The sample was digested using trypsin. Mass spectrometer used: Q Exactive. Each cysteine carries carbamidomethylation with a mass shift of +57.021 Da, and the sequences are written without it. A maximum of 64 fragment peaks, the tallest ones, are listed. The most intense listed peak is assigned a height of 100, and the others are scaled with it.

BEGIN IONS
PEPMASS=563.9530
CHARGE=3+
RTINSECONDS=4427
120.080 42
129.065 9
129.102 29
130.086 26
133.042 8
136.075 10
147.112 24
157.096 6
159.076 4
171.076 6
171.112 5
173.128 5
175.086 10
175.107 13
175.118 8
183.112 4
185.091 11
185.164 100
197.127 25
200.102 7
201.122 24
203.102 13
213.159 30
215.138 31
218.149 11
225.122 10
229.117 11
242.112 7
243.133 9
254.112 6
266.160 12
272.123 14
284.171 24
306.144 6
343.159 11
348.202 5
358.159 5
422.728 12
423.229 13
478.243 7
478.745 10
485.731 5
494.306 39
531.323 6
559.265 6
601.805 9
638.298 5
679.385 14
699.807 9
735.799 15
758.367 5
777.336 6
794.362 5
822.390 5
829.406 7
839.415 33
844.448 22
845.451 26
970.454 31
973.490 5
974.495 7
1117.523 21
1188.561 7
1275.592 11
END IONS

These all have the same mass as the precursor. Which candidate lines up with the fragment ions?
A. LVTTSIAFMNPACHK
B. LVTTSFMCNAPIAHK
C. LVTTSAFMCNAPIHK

C, that is, LVTTSAFMCNAPIHK. Matched b and y fragment ions: 6 for A, 6 for B and 13 for C.

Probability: 0.99
Ion assignments: y1 +K at 147.112 | y2 +H at 284.171 | y4 +PI at 494.306 | y6 +NA at 679.385 | y7 +C at 839.415 | y8 +M at 970.454 | y8²⁺ at 485.731 | y9 +F at 1117.523 | y9²⁺ at 559.265 | y10 +A at 1188.561 | y11 +S at 1275.592 | y11²⁺ at 638.298 | b2 +LV at 213.159 | y1-H2O at 129.102 | y1-NH3 at 130.086 | y2-H2O at 266.160 | y7-NH3 at 822.390 | a2 at 185.164 | SA internal at 159.076 | VT-CO internal at 173.128 | TT-CO internal at 175.107 | VT-H2O internal at 183.112 | TT-H2O internal at 185.091 | VT internal at 201.122 | TT internal at 203.102 | SAF internal at 306.144 | PIH internal at 348.202 | immonium F at 120.080 | immonium C(cam) at 133.042